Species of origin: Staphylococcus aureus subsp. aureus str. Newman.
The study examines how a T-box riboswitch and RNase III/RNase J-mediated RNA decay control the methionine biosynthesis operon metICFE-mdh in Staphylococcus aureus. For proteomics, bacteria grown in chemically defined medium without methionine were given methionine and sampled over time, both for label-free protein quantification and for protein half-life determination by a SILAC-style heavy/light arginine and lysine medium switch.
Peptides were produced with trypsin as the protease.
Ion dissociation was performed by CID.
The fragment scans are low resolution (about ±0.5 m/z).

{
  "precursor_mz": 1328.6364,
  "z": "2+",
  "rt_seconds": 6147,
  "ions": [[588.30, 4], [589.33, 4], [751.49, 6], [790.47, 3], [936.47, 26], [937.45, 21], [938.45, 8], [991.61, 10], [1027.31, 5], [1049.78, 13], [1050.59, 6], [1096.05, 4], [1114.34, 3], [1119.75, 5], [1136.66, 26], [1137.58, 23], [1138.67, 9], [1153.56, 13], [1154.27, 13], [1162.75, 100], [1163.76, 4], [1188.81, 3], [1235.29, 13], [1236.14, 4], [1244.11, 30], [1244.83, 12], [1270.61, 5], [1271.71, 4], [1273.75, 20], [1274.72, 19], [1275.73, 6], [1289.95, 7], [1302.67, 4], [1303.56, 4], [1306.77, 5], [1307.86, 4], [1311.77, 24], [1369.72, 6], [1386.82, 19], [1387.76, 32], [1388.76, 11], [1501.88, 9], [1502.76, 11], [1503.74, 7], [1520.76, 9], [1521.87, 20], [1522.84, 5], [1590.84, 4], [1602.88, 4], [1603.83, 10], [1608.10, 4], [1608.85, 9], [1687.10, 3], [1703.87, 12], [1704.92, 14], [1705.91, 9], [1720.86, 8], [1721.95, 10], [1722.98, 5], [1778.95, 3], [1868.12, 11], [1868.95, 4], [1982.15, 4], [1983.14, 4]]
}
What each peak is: y6 (751.49), y9 +LGQ (1049.78), y10 +S (1136.66), y11 +H (1273.75), y12 +L (1386.82), y13 +D (1501.88), y14 +T (1602.88), b8 (790.47), b12 (1270.61), b14 +LH (1520.76), b16 +SL (1720.86), y10-NH3 (1119.75), y12-NH3 (1369.72), b14-H2O (1502.76), b15-NH3 (1590.84), b9-NH3 or y8 (936.47), y15 or b16-NH3 (1703.87), y9 isotope (1050.59), b12 isotope (1271.71), y11 isotope (1274.72), b16 isotope (1721.95)
What it could be:
* GIYPSSANYTTDLHSLGQYVQEGR (confidence 0.90)
Modified residues: none
Formula: C116H174N32O40
Theoretical neutral mass: 2655.2565 Da
Explained intensity: 31%
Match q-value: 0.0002
From protein: Glucose-6-phosphate isomerase (pgi, A6QFH3)
Organism: Staphylococcus aureus
Precursor neutral mass: 2655.258 Da
Stretches of unproven order: G1-N8, Y9-T10, G17-Q18, Y19-R24